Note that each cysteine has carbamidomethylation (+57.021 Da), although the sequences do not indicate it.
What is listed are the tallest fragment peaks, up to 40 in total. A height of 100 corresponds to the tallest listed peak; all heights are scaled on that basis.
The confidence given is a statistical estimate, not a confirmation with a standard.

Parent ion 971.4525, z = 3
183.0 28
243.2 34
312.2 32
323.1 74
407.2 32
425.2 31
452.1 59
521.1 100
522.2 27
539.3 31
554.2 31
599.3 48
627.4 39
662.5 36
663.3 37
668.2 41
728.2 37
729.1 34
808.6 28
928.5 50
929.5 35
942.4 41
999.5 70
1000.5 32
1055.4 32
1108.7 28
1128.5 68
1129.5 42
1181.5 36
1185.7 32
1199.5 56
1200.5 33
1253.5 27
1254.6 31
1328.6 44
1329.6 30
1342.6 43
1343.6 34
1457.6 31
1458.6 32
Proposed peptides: {"QVEQ(deam)EKSELQAALEEAEASLEHEEGK": "tentative", "Q(deam)VEQEKSELQAALEEAEASLEHEEGK": "doubtful", "QVEQEKSELQ(deam)AALEEAEASLEHEEGK": "doubtful"}
Same sequence; the site is what is uncertain.
From protein: Myosin-1 (MYH1, P12882)
Taxon: Homo sapiens
Neutral mass: 2911.336 Da
Peak assignments (top candidate): 599.3 y5 | 728.2 y6 | 928.5 y8 | 929.5 y8 13C | 942.4 b8-17 | 999.5 y9 | 1000.5 y9 13C | 1055.4 b9-17 | 1128.5 y10 | 1129.5 y10 13C | 1199.5 y11 | 1253.5 b11-18 | 1254.6 b11-17 | 1328.6 y12 | 1329.6 y12 13C | 1342.6 b12 | 1343.6 b12 13C | 1457.6 y13 | 1458.6 y13 13C

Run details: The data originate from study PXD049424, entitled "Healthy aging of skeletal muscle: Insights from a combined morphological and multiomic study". The biological source of the sample is Homo sapiens. Sample conditions: material: skeletal muscle biopsy; clinical group: healthy (no neuromuscular disorder); extract: whole tissue protein lysate, tryptic digest. Peptides were generated by digestion with trypsin. Fragmentation: HCD; instrument: Orbitrap Fusion Lumos. Low-resolution MS/MS; allow 0.5 m/z on fragment masses.